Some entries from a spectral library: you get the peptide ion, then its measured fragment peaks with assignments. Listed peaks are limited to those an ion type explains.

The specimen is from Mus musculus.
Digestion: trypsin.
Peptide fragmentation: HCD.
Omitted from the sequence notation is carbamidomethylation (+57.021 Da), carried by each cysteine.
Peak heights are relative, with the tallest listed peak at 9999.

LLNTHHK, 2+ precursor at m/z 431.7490
- 101.108 : 234 [immonium K]
- 110.072 : 7187 [immonium H]
- 129.103 : 3784 [y1-H2O+]
- 130.087 : 1692 [y1-NH3+]
- 147.113 : 1842 [y1+]
- 199.181 : 9999 [a2+]
- 221.104 : 238 [internal TH-H2O]
- 227.176 : 1560 [b2+]
- 228.135 : 553 [internal LN]
- 239.114 : 768 [internal TH]
- 247.130 : 708 [internal HH-CO]
- 266.161 : 3986 [y2-H2O+]
- 275.125 : 2575 [internal HH]
- 284.172 : 5248 [y2+]
- 309.659 : 312 [y5-H2O++]
- 318.665 : 309 [y5++]
- 335.147 : 1122 [internal NTH-H2O]
- 353.157 : 2514 [internal NTH]
- 358.162 : 423 [internal THH-H2O]
- 375.207 : 627 [y6++]
- 376.173 : 674 [internal THH]
- 403.222 : 340 [y3-H2O+]
- 421.231 : 1846 [y3+]
- 466.241 : 685 [internal LNTH]
- 490.216 : 1359 [internal NTHH]
- 504.269 : 269 [y4-H2O+]
- 522.279 : 1393 [y4+]
- 618.311 : 1022 [y5-H2O+]
- 619.295 : 1254 [y5-NH3+]
- 636.322 : 3608 [y5+]
- 731.394 : 336 [y6-H2O+]
- 732.379 : 249 [y6-NH3+]
- 749.406 : 1827 [y6+]
How sure: secure, 99%

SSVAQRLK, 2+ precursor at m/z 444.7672
- 101.071 : 287 [immonium Q]
- 112.087 : 324 [immonium R-NH3]
- 129.102 : 1573 [y1-H2O+]
- 130.086 : 996 [y1-NH3+]
- 143.118 : 544 [internal VA-CO]
- 147.076 : 2678 [a2+]
- 147.113 : 954 [y1+]
- 157.061 : 460 [b2-H2O+]
- 159.113 : 1974 [internal SV-CO]
- 169.097 : 183 [internal SV-H2O]
- 171.113 : 353 [internal VA]
- 175.071 : 2273 [b2+]
- 187.108 : 475 [internal SV]
- 200.103 : 421 [internal AQ]
- 256.129 : 1926 [b3-H2O+]
- 258.145 : 227 [internal SVA]
- 260.197 : 308 [y2+]
- 274.140 : 476 [b3+]
- 285.167 : 173 [internal QR]
- 308.200 : 897 [y5++]
- 356.204 : 834 [internal AQR]
- 357.735 : 838 [y6++]
- 399.271 : 324 [y3-NH3+]
- 401.251 : 527 [y7++]
- 416.298 : 762 [y3+]
- 455.272 : 547 [internal VAQR]
- 469.288 : 210 [internal AQRL]
- 526.346 : 285 [y4-H2O+]
- 527.330 : 490 [y4-NH3+]
- 544.357 : 2734 [y4+]
- 598.367 : 1540 [y5-NH3+]
- 615.394 : 9999 [y5+]
- 629.336 : 414 [b6+]
- 697.436 : 504 [y6-NH3+]
- 714.463 : 3352 [y6+]
- 801.494 : 498 [y7+]
How sure: secure, 99%